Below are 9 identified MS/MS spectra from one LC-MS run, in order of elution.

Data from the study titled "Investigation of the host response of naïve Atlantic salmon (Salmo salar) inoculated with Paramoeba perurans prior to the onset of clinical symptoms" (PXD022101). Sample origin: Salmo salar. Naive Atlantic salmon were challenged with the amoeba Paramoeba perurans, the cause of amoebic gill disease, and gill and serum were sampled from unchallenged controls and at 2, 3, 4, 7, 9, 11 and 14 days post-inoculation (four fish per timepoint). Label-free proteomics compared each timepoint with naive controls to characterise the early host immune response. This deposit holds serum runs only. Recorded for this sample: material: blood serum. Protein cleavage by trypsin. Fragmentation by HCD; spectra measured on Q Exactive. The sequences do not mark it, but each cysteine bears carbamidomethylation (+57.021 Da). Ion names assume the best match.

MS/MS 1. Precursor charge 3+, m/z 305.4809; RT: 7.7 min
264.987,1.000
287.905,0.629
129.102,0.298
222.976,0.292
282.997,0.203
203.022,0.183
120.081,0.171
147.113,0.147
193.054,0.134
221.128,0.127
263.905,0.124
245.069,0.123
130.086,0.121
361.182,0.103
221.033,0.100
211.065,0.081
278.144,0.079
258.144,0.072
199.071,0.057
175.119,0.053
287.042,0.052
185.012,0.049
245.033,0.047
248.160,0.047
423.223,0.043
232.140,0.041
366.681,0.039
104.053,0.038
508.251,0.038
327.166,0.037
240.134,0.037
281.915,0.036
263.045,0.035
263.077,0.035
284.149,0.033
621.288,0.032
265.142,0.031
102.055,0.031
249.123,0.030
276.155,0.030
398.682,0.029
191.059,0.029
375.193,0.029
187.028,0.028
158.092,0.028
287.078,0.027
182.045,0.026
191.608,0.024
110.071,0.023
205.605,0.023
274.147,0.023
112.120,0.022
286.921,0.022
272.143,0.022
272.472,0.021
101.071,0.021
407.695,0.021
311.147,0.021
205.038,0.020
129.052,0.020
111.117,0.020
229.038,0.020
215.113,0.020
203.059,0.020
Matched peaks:
147.113 y1
276.155 y2
423.223 y3
129.102 y1-H2O
130.086 y1-NH3
258.144 y2-H2O
621.288 y5-CH4SO
398.682 y6-NH3 2+
327.166 b3-H2O
284.149 p-CH4SO 3+
102.055 imm E
104.053 imm M
120.081 imm F
Possible sequences:
  TKDM[+15.9949]FEK [highly likely, 90%]
Formula: C39H63N9O14S | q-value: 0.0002 | Residues whose order the peaks leave open: T1-M4

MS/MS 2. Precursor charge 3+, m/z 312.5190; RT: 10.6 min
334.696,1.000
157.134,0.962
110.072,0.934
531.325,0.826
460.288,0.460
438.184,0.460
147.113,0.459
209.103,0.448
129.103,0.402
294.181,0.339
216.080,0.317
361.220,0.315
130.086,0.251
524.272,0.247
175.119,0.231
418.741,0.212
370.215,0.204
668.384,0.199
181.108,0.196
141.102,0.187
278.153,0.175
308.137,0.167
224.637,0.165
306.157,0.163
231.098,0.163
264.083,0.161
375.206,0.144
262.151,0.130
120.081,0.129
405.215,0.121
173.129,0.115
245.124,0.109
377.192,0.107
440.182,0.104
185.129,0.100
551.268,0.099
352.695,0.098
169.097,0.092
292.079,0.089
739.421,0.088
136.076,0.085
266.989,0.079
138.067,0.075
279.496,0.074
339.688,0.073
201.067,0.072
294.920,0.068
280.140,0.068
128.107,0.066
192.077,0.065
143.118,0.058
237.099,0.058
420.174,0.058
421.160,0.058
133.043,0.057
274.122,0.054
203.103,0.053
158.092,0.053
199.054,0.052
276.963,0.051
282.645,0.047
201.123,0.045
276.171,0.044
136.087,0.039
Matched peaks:
175.119 y1
262.151 y2
361.220 y3
460.288 y4
531.325 y5
668.384 y6
334.696 y6 2+
739.421 y7
370.215 y7 2+
418.741 y8 2+
279.496 y8 3+
158.092 y1-NH3
245.124 y2-NH3
280.140 internal AHA
306.157 internal PAH
377.192 internal PAHA
110.072 imm H
Possible sequences:
  VPAHAVVSR [almost certain, 99%]
Formula: C41H70N14O11 | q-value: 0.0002 | Residues whose order the peaks leave open: none

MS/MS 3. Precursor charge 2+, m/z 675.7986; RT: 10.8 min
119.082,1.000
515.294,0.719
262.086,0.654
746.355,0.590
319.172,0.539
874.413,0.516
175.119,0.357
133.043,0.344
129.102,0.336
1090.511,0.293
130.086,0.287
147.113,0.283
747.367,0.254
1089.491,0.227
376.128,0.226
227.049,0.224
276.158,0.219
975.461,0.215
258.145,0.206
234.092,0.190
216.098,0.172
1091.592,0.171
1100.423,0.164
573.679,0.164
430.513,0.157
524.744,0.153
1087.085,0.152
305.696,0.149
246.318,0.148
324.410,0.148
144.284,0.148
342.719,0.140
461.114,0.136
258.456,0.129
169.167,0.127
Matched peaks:
175.119 y1
319.172 y3
515.294 y5
746.355 y7
874.413 y8
975.461 y9
262.086 b2
376.128 b3
234.092 a2
216.098 internal NT
133.043 imm C(cam)
Possible sequences:
  TCNTQACPVGSR [almost certain, 99%]
Formula: C51H87N19O20S2 | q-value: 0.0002 | Protein's organism: Salmo salar | Residues whose order the peaks leave open: T1-C2, A6-C7, P8-V9, G10-S11

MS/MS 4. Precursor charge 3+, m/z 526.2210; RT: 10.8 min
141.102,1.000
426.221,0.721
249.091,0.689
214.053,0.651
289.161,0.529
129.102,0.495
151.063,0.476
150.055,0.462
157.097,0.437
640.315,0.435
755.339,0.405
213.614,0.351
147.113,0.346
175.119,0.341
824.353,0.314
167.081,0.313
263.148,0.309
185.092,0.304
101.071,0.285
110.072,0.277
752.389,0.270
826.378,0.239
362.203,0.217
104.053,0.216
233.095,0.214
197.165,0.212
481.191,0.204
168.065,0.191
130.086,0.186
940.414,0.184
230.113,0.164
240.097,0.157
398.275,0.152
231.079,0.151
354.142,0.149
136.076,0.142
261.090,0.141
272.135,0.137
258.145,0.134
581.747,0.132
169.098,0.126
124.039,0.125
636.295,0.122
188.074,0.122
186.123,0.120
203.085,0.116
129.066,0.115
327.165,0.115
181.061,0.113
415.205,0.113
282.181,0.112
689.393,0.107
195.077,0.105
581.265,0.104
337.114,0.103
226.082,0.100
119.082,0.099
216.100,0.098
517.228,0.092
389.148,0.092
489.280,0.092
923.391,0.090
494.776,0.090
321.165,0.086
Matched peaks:
175.119 y1
289.161 y2
426.221 y3
213.614 y3 2+
263.148 y4 2+
640.315 y5
755.339 y6
826.378 y7
940.414 y8
249.091 b2
272.135 y2-NH3
923.391 y8-NH3
185.092 b2-CH4SO
231.079 b2-H2O
389.148 internal MEQ
101.071 imm Q
104.053 imm M
110.072 imm H
Possible sequences:
  TM[+15.9949]MEQNADDVHNR [highly likely, 85%]
  TMM[+15.9949]EQNADDVHNR [less likely, 10%]
Localization is not certain.
Formula: C60H97N21O25S2 | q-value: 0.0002 | Protein's organism: Salmo salar | Residues whose order the peaks leave open: T1-M2, M3-Q5

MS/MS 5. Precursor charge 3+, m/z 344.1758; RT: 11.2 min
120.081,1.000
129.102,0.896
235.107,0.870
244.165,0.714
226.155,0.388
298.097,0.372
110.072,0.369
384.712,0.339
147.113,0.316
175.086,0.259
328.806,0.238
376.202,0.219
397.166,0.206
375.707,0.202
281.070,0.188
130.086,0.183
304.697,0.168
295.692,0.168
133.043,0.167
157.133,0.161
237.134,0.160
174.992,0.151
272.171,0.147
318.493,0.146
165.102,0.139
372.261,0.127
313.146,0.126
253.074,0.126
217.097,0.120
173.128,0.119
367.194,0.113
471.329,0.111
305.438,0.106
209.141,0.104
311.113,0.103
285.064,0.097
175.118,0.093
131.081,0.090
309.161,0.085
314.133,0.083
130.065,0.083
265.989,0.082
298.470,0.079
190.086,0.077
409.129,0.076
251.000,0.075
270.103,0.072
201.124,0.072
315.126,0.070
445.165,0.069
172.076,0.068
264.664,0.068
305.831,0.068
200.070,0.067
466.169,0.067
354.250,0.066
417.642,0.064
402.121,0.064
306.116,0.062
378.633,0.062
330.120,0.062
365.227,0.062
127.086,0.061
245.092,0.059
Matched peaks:
147.113 y1
244.165 y2
372.261 y3
471.329 y4
304.697 y5 2+
384.712 y6 2+
305.831 y7 3+
129.102 y1-H2O
130.086 y1-NH3
226.155 y2-H2O
354.250 y3-H2O
376.202 y6-NH3 2+
245.092 b2-H2O
235.107 a2
365.227 internal HVK
397.166 internal CHV
445.165 internal FCH
110.072 imm H
120.081 imm F
133.043 imm C(cam)
Possible sequences:
  DFCHVKPK [almost certain, 99%]
Formula: C46H71N13O12S | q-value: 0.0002 | Protein's organism: Salmo salar | Residues whose order the peaks leave open: none

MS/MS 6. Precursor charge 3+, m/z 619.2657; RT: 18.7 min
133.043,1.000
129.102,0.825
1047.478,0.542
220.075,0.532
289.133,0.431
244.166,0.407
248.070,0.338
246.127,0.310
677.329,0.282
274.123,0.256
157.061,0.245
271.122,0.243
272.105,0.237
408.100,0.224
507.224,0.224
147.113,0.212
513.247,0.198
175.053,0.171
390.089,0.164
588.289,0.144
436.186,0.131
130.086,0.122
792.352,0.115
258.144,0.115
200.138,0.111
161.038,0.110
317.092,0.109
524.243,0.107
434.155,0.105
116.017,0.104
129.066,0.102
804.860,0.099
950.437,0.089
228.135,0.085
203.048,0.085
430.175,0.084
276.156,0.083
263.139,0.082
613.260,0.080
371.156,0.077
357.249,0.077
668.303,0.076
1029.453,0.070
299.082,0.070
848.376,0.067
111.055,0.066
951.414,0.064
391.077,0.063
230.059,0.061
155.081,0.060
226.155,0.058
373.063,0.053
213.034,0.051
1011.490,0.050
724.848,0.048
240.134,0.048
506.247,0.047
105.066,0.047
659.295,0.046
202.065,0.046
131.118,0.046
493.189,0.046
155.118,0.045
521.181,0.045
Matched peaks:
147.113 y1
276.156 y2
436.186 y3
507.224 y4
677.329 y6
792.352 y7
950.437 y9
1047.478 y10
524.243 y10 2+
588.289 y11 2+
668.303 y12 2+
724.848 y13 2+
804.860 y14 2+
848.376 y15 2+
248.070 b2
408.100 b3
521.181 b4
129.102 y1-H2O
130.086 y1-NH3
258.144 y2-H2O
659.295 y12-H2O 2+
230.059 b2-H2O
390.089 b3-H2O
133.043 a1
220.075 a2
493.189 a4
613.260 p-H2O 3+
155.081 internal PG
226.155 internal KP
246.127 internal CI-CO
274.123 internal CI
289.133 internal CK
371.156 internal PGTD
434.155 internal CIC
Possible sequences:
  CSCICKPGTDGLACEK [almost certain, 99%]
Formula: C72H122N22O27S4 | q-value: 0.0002 | Protein's organism: Salmo salar | Residues whose order the peaks leave open: G8-T9, G11-L12

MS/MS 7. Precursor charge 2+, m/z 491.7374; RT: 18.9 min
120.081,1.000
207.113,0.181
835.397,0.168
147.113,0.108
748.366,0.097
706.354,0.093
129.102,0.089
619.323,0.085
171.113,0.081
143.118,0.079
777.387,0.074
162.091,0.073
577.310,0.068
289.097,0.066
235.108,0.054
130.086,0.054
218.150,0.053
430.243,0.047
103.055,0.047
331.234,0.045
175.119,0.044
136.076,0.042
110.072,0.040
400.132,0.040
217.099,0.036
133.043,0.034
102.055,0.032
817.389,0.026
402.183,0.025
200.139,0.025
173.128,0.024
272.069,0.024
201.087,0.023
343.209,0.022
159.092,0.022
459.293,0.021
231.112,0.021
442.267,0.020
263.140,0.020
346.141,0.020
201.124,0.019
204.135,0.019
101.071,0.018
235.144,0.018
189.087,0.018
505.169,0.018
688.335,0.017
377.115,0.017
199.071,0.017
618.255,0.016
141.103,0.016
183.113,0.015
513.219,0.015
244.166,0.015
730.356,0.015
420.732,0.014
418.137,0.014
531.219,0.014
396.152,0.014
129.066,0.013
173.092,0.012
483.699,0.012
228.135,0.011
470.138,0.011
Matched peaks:
147.113 y1
244.166 y2
459.293 y4
619.323 y5
748.366 y6
835.397 y7
235.108 b2
129.102 y1-H2O
130.086 y1-NH3
442.267 y4-NH3
730.356 y6-H2O
817.389 y7-H2O
217.099 b2-H2O
346.141 b3-H2O
207.113 a2
377.115 internal SEC
102.055 imm E
120.081 imm F
133.043 imm C(cam)
Possible sequences:
  FSECKSPK [almost certain, 99%]
Formula: C42H67N11O14S | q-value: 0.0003 | Protein's organism: Salmo salar | Residues whose order the peaks leave open: K5-S6

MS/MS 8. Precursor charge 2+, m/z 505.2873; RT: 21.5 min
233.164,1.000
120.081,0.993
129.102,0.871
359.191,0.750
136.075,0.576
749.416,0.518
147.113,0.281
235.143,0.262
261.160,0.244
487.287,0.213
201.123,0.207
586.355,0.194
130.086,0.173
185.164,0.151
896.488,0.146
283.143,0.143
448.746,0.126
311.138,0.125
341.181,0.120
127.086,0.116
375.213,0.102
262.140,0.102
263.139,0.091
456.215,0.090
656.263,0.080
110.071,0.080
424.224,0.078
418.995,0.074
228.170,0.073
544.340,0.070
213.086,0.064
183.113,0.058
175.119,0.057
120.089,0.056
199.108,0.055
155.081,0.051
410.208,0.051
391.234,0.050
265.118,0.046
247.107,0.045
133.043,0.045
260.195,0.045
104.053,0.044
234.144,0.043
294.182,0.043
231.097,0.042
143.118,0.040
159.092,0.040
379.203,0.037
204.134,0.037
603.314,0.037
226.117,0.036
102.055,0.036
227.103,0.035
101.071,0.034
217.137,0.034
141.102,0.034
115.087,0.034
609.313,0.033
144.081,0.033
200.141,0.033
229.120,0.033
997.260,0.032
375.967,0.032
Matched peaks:
147.113 y1
262.140 y2
359.191 y3
487.287 y4
586.355 y5
749.416 y6
375.213 y6 2+
896.488 y7
448.746 y7 2+
261.160 b2
424.224 b3
129.102 y1-H2O
130.086 y1-NH3
341.181 y3-H2O
235.143 y4-H2O 2+
233.164 a2
213.086 internal PD
228.170 internal VK
263.139 internal YV
283.143 internal FY-CO
311.138 internal FY
391.234 internal YVK
410.208 internal FYV
120.081 imm F
136.075 imm Y
Possible sequences:
  LFYVKPDK [almost certain, 99%]
Formula: C50H76N10O12 | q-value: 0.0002 | Residues whose order the peaks leave open: none

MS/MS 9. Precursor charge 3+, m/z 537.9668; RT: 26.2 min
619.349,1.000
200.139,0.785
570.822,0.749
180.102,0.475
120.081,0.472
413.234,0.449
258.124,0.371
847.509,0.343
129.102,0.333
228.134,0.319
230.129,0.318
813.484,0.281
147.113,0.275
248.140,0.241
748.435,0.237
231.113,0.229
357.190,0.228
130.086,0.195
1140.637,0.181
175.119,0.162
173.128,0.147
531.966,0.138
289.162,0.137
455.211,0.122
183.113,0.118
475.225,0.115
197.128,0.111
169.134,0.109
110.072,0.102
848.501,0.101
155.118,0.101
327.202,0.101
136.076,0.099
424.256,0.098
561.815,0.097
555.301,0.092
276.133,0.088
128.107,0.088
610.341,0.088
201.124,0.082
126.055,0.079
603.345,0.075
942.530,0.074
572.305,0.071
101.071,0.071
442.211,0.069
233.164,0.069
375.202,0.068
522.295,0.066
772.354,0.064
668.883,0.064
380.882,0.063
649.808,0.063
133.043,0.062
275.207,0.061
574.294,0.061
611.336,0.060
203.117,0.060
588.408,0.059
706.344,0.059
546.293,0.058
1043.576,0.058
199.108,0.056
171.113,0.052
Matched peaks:
147.113 y1
572.305 y5
942.530 y8
1043.576 y9
522.295 y9 2+
1140.637 y10
570.822 y10 2+
619.349 y11 2+
413.234 y11 3+
276.133 b2
375.202 b3
129.102 y1-H2O
130.086 y1-NH3
561.815 y10-H2O 2+
610.341 y11-H2O 2+
258.124 b2-H2O
357.190 b3-H2O
101.071 a1
248.140 a2
531.966 p-H2O 3+
169.134 internal VP-CO
171.113 internal PT-CO
197.128 internal VP
199.108 internal PT
120.081 imm F
Possible sequences:
  QFVPPTTLRPAQEK [almost certain, 99%]
Formula: C73H118N20O21 | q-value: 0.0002 | Protein's organism: Salmo salar | Residues whose order the peaks leave open: Q1-F2, T7-R9, P10-E13